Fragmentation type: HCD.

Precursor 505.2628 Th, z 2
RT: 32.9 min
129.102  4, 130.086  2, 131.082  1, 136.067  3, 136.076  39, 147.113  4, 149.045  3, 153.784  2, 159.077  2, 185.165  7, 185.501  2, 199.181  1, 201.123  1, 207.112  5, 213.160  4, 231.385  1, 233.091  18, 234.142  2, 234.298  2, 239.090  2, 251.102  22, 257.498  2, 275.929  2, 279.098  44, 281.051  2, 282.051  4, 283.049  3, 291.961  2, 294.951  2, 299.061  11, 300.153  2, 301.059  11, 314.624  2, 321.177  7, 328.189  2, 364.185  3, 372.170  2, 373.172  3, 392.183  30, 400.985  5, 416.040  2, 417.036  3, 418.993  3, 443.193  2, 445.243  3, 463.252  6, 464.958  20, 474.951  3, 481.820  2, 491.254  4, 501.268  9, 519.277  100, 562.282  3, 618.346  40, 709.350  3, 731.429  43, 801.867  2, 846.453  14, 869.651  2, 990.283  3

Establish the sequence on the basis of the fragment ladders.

Given a precursor m/z of 505.2628 and a charge of 2+, the neutral mass equals 1008.511 Da.

y series, C-terminal end first, starting from the mass of water plus a proton (19.018):
y1 147.113: +128.095 = K
y2 234.142: +87.029 = S
y3 321.177: +87.035 = S
y5 519.277: +198.100 = a gap (could be P + T, in either order)
y6 618.346: +99.069 = V
y7 731.429: +113.083 = L/I
y8 846.453: +115.024 = D
Gap from the last y ion to MH+: 163.07 = Y

b ladder as read from the N-terminus, with a proton (1.007) as the base:
b2 279.098: +278.091 = a gap (could be D + Y, or F + M, or M + M(+15.99), in either order)
b3 392.183: +113.085 = L/I
b4 491.254: +99.071 = V

Sequence with mass gaps: YDLV{198.100}SSK. Mass does not tell L from I, so L stands for either.

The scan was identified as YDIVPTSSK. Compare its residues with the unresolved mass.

The gap of 198.100 is PT, calculated 198.100.
Peptide mass: 1008.513 Da (calculated).

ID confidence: high, 99%
Peak labels:
129.102  y1-H2O+
130.086  y1-NH3+
136.076  imm(Y)
147.113  y1+
185.165  int(IV-CO)
213.160  int(IV)
234.142  y2+
251.102  a2+
279.098  b2+
321.177  y3+
328.189  int(DIV)
364.185  a3+
373.172  int(PTSS)
392.183  b3+
463.252  a4+
491.254  b4+
501.268  y5-H2O+
519.277  y5+
618.346  y6+
731.429  y7+
846.453  y8+